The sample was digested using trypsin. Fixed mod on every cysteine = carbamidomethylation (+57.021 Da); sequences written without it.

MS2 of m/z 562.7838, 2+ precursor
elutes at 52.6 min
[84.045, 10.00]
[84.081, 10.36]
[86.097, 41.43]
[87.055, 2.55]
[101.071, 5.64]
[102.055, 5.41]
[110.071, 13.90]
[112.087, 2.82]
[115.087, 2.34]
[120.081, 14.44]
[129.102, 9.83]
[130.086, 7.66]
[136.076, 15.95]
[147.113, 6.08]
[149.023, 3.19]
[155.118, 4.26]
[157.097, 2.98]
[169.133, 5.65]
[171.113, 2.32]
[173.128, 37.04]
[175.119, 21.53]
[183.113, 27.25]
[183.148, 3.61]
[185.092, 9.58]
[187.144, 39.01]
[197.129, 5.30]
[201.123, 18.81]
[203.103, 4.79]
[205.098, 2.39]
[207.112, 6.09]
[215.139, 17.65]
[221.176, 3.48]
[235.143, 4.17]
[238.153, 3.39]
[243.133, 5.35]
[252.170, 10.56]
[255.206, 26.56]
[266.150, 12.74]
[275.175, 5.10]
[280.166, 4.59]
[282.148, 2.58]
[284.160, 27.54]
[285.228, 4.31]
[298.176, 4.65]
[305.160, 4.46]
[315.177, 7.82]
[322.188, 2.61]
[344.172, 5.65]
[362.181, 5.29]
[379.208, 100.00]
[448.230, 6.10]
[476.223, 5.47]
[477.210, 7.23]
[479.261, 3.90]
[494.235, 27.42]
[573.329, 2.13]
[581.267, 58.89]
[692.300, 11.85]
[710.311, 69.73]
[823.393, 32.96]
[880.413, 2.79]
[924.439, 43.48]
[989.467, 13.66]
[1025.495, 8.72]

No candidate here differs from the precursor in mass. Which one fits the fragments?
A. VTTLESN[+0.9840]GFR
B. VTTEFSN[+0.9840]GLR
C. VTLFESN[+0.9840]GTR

Option A, VTTLESN[+0.9840]GFR.

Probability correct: 99%
Labelled peaks: 175.119 y1, 322.188 y2, 379.208 y3, 494.235 y4, 581.267 y5, 710.311 y6, 823.393 y7, 924.439 y8, 1025.495 y9, 201.123 b2, 305.160 y2-NH3, 362.181 y3-NH3, 476.223 y4-H2O, 477.210 y4-NH3, 692.300 y6-H2O, 183.113 b2-H2O, 284.160 b3-H2O, 173.128 a2, 185.092 int TT-H2O, 187.144 int TL-CO, 197.129 int TL-H2O, 203.103 int TT, 205.098 int GF, 215.139 int TL, 243.133 int LE, 84.045 imm E-H2O, 86.097 imm L/I, 102.055 imm E, 112.087 imm R-NH3, 120.081 imm F